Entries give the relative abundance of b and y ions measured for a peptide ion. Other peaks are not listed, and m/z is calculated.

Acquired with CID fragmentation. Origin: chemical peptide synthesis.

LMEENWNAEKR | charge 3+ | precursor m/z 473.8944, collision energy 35
(152.111 1) (y2++)
(175.119 1) (y1)
(245.132 10) (b2)
(252.150 1) (y4++)
(303.214 2) (y2)
(374.174 2) (b3)
(402.212 1) (y6++)
(432.257 1) (y3)
(459.233 3) (y7++)
(503.217 1) (b4)
(503.294 1) (y4)
(523.754 13) (y8++)
(588.276 100) (y9++)
(617.260 1) (b5)
(617.337 1) (y5)
(653.796 44) (y10++)
(803.339 1) (b6)
(803.416 1) (y6)
(917.382 1) (b7)
(917.459 1) (y7)
(988.419 1) (b8)
(1117.462 1) (b9)

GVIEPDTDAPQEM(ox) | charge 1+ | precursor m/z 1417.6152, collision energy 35
(399.224 1) (b4)
(423.154 1) (y3)
(496.277 1) (b5)
(520.207 78) (y4)
(591.244 27) (y5)
(611.304 3) (b6)
(706.271 3) (y6)
(712.351 2) (b7)
(807.319 9) (y7)
(827.378 4) (b8)
(898.415 39) (b9)
(922.346 1) (y8)
(995.468 2) (b10)
(1019.399 100) (y9)
(1123.527 11) (b11)
(1148.441 20) (y10)
(1252.569 51) (b12)
(1261.525 12) (y11)
(1360.594 1) (y12)

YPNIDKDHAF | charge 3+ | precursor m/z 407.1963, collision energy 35
(166.086 12) (y1)
(187.595 1) (y3++)
(237.123 3) (y2)
(245.108 2) (y4++)
(261.123 3) (b2)
(309.156 3) (y5++)
(366.669 1) (y6++)
(374.182 3) (y3)
(375.166 3) (b3)
(423.211 2) (y7++)
(480.233 14) (y8++)
(488.250 2) (b4)
(489.209 2) (y4)
(492.233 11) (b8++)
(527.751 26) (b9++)
(528.759 100) (y9++)
(603.277 2) (b5)
(617.304 1) (y5)
(731.372 1) (b6)
(732.331 1) (y6)
(845.415 1) (y7)
(846.399 1) (b7)
(959.458 1) (y8)

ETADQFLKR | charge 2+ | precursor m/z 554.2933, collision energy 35
(175.119 5) (y1)
(231.098 1) (b2)
(282.187 1) (y4++)
(302.135 1) (b3)
(303.214 2) (y2)
(346.216 4) (y5++)
(403.730 2) (y6++)
(416.298 4) (y3)
(417.162 2) (b4)
(439.248 4) (y7++)
(467.237 1) (b8++)
(489.772 8) (y8++)
(545.220 100) (b5)
(563.366 3) (y4)
(691.425 5) (y5)
(692.289 2) (b6)
(805.373 1) (b7)
(806.452 2) (y6)
(877.489 2) (y7)
(933.468 2) (b8)
(978.537 1) (y8)

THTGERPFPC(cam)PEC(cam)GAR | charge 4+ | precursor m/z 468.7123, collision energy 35
(152.092 1) (y3++)
(175.119 1) (y1)
(199.095 3) (b4++)
(228.114 1) (b6+++)
(232.108 2) (y4++)
(239.114 2) (b2)
(246.156 1) (y2)
(260.465 1) (b7+++)
(263.616 1) (b5++)
(296.629 1) (y5++)
(303.178 12) (y3)
(309.487 1) (b8+++)
(340.162 1) (b3)
(341.838 2) (b9+++)
(345.155 33) (y6++)
(390.193 2) (b7++)
(395.182 25) (b10+++)
(397.183 4) (b4)
(425.171 2) (y7++)
(427.533 5) (b11+++)
(449.541 4) (y11+++)
(463.208 47) (y4)
(470.547 1) (b12+++)
(492.555 1) (y12+++)
(511.563 1) (y13+++)
(512.254 6) (b9++)
(526.226 1) (b5)
(545.245 1) (y14+++)
(547.231 5) (y9++)
(566.577 2) (b15+++)
(592.251 100) (y5)
(592.269 100) (b10++)
(595.758 1) (y10++)
(640.796 1) (b11++)
(682.327 1) (b6)
(689.304 18) (y6)
(705.317 10) (b12++)
(738.330 1) (y12++)
(766.840 1) (y13++)
(785.332 1) (b13++)
(813.843 1) (b14++)
(817.364 1) (y14++)
(849.334 1) (y7)
(849.362 1) (b15++)
(926.448 1) (b8)
(946.387 1) (y8)

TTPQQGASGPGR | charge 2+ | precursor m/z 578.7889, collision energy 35
(175.119 1) (y1)
(203.103 1) (b2)
(232.140 1) (y2)
(300.155 1) (b3)
(301.156 1) (y7++)
(329.193 1) (y3)
(365.186 1) (y8++)
(386.215 3) (y4)
(428.214 1) (b4)
(429.215 1) (y9++)
(473.247 3) (y5)
(477.741 100) (y10++)
(528.265 2) (y11++)
(544.284 2) (y6)
(556.273 5) (b5)
(601.305 3) (y7)
(613.294 1) (b6)
(684.331 1) (b7)
(729.364 3) (y8)
(771.363 1) (b8)
(828.385 1) (b9)
(857.422 1) (y9)
(925.437 1) (b10)
(954.475 5) (y10)
(982.459 1) (b11)